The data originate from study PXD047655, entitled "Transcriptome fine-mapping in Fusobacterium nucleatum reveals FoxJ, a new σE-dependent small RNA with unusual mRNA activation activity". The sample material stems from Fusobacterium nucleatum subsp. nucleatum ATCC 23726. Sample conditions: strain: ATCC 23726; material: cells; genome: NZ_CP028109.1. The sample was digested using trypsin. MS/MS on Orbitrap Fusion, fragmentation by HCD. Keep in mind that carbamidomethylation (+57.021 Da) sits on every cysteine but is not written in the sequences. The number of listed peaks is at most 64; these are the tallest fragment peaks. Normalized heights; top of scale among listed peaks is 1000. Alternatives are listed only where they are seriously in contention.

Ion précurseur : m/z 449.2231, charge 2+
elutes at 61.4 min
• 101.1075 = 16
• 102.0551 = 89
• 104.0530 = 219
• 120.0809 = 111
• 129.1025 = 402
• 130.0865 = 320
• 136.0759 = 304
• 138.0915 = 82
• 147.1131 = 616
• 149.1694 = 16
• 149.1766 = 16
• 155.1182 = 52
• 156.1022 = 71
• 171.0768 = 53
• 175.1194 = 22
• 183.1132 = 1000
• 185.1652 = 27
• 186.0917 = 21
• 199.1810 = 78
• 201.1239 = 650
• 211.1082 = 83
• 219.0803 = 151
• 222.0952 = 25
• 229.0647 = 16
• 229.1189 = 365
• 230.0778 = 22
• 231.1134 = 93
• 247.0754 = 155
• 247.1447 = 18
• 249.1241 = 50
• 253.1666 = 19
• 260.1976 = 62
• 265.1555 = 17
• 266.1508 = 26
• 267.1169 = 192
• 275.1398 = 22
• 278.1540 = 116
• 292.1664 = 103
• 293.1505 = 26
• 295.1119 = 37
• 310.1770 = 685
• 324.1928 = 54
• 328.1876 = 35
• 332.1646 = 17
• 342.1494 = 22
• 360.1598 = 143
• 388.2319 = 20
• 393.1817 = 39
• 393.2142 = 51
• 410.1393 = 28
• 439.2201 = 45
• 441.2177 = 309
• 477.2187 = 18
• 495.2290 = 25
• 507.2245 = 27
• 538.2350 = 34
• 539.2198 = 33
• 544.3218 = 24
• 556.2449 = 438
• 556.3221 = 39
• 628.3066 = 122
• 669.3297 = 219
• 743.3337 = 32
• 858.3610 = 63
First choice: EVLDMYK
Confidence: 0.99
PTMs: none; Molecular formula: C40H64N8O13S; Monoisotopic mass: 896.4314 Da; Precursor mass error: +0.3 ppm; Share of listed intensity explained: 69%; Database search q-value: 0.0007; Protein: 4-phosphoerythronate dehydrogenase (pdxB, D5RE86); Observed mass: 896.432 Da
Fragment ions:
- y2, 310.1770
- a2, 201.1239
- y1, 147.1131
- y4, 556.2449
- y1-18, 129.1025
- b2, 229.1189
- y1-17, 130.0865
- y3, 441.2177
- immonium Y, 136.0759
- y5, 669.3297
- immonium M, 104.0530
- internal-MY-28, 267.1169
- internal-DM, 247.0754
- internal-DM-28, 219.0803
- internal-LDM, 360.1598
- y2-18, 292.1664
- a1, 102.0551
- b2-18, 211.1082
- b3-18, 324.1928
- b4-18, 439.2201
- internal-MY, 295.1119
- internal-VLD, 328.1876
- y4-18, 538.2350
- y4-17, 539.2198
- internal-DMY, 410.1393
- y2-17, 293.1505
- immonium K, 101.1075